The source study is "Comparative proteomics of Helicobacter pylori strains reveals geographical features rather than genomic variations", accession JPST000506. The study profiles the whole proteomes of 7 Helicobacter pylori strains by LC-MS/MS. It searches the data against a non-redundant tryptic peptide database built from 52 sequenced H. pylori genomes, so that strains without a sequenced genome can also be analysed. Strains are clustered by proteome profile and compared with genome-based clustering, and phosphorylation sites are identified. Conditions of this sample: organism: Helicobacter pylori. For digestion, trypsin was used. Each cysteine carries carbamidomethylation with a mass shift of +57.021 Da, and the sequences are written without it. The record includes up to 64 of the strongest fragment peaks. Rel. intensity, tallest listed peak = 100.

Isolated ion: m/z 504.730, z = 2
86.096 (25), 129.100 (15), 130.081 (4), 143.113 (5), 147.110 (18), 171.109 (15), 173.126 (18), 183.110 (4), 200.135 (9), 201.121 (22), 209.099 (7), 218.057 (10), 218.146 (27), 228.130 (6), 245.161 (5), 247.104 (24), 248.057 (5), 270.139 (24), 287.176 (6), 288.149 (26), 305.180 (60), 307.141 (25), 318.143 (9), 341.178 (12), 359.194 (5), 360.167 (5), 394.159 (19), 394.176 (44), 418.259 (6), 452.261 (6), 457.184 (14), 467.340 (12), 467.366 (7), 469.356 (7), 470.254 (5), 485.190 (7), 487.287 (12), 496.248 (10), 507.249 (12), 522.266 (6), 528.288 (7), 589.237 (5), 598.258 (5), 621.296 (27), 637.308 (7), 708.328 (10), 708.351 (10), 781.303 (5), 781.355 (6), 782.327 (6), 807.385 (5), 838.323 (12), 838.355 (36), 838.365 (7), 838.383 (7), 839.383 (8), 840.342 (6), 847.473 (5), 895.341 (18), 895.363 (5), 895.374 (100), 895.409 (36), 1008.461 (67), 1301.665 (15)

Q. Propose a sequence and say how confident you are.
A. {"LGGCNLSCK": 0.99}

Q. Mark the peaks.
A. 86.096 is immonium L/I, 129.100 is y1-H2O, 147.110 is y1, 171.109 is b2, 200.135 is a3, 228.130 is b3, 307.141 is y2, 394.176 is y3, 485.190 is b5-NH3, 507.249 is y4, 598.258 is b6-NH3, 621.296 is y5, 838.355 is y7, 895.374 is y8, 1008.461 is p

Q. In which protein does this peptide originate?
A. 7-carboxy-7-deazaguanine synthase (queE, A0A496JB32, Helicobacter pylori), residues 28 to 36 (other genes whose proteins hold it: 3).

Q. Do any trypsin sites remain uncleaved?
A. It has none.

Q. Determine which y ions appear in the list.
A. y1, y2, y3, y4, y5, y7 and y8.

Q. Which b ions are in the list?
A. b2 and b3.